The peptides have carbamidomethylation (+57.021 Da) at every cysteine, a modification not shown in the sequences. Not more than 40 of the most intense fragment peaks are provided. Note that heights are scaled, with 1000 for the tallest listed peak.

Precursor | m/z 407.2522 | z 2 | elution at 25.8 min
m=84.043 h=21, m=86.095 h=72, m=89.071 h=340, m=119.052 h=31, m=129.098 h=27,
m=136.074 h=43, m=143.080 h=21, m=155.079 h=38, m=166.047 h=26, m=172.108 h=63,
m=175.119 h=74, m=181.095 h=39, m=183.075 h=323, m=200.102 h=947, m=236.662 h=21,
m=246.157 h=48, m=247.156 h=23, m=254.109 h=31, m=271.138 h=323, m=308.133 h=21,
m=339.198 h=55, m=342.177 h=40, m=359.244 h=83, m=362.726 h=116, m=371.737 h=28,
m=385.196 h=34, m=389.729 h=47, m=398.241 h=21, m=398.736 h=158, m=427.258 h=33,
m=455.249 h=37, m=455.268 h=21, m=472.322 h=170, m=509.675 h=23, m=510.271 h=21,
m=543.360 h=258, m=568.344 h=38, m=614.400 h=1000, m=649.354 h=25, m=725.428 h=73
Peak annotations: none
Candidates, best first: unidentified

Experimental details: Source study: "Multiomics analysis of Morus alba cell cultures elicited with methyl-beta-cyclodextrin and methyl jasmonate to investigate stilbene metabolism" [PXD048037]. Taxonomy: Morus alba. The sample: material: suspension culture cells; extract: total protein, phenol extraction, tryptic digest; treatment: control (unelicited); time: 24 h. The enzyme used for digestion was trypsin. Tandem mass spectra were obtained on 6550 iFunnel Q-TOF LC/MS by means of CID fragmentation.